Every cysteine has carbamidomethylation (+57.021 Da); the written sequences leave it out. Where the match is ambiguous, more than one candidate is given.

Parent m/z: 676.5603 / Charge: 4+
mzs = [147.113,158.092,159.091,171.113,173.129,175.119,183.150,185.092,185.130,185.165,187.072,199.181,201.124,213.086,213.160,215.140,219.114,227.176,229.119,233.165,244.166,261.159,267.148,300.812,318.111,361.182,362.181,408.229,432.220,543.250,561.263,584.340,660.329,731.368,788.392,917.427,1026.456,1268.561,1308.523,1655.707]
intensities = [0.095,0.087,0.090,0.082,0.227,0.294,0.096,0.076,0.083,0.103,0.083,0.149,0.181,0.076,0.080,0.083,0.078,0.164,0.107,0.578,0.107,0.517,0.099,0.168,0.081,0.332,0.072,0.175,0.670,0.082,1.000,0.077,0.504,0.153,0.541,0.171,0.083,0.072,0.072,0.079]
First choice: IFFAGTETASHWSGYMEGAVEAGER
Est. probability: 0.90
Other possibilities: none
Mods: none
Calculated monoisotopic mass: 2702.2071 Da
Explained intensity: 75%
Cleavages seen: 11 of 24
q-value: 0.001
Protein match: Amine oxidase [flavin-containing] B (Maob, P19643)
Location: 421-445
Species: Rattus norvegicus
Measured neutral mass: 2702.212 Da
Peak annotations: y1 at 175.119; y3 at 361.182; y4 at 432.220; y5 at 561.263; y6 at 660.329; y7 at 731.368; y8 at 788.392; y9 at 917.427; y12 at 1268.561; b2 at 261.159; b3 at 408.229; y1-17 at 158.092; y5-18 at 543.250; a2 at 233.165; int(AV) at 171.113; int(EG) at 187.072; int(VE-28) at 201.124; int(FA) at 219.114; int(VE) at 229.119; int(MEG) at 318.111; imm W at 159.091

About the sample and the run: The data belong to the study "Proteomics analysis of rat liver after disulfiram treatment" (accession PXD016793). The sample was sourced from Rattus norvegicus. Conditions of this sample: strain: Sprague-Dawley; material: liver; treatment: none (standard diet alone); dose: 0 mg/kg body weight; medium: standard diet; time: 12 weeks. Digestion of the proteins employed trypsin. Instrument used: Q Exactive. Fragmentation used: HCD.